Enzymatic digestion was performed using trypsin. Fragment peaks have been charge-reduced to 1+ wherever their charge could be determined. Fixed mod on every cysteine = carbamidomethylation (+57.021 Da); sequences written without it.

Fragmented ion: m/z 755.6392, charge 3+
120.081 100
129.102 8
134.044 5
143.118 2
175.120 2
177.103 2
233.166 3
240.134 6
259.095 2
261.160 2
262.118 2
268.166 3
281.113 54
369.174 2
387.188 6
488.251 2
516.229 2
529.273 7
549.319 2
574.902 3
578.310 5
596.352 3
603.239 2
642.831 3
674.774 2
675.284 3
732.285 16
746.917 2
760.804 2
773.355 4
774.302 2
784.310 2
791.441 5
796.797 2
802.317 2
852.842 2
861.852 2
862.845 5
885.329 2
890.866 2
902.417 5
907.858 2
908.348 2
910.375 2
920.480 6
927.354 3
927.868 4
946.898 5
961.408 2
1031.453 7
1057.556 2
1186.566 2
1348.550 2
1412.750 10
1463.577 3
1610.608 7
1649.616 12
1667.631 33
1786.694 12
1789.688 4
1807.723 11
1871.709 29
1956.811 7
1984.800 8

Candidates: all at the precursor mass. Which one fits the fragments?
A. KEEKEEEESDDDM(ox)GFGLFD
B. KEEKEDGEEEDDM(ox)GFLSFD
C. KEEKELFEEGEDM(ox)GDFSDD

Select A (KEEKEEEESDDDM(ox)GFGLFD). The b and y ions that match come to 16 for A, 4 for B and 2 for C.

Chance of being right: 0.99
Fragment matches: F immonium = 120.081; y2 = 281.113; b14 = 1667.631; b16 = 1871.709; b12++ = 732.285; b14-H2O = 1649.616; b16-CH4SO = 1807.723; b17 = 1984.800; a17 = 1956.811; b8 = 1031.453; b13 = 1610.608; b3 = 387.188; b2-H2O = 240.134; y1 = 134.044; b7 = 902.417; b6 = 773.355; int(LF-CO) = 233.166; b12 = 1463.577; b16-H2O++ = 927.354; b11++ = 674.774; b8++ = 516.229; b13-H2O++ = 796.797; int(GFG) = 262.118; b11 = 1348.550; b15++ = 907.858; int(LF) = 261.160; int(EE) = 259.095; b3-H2O = 369.174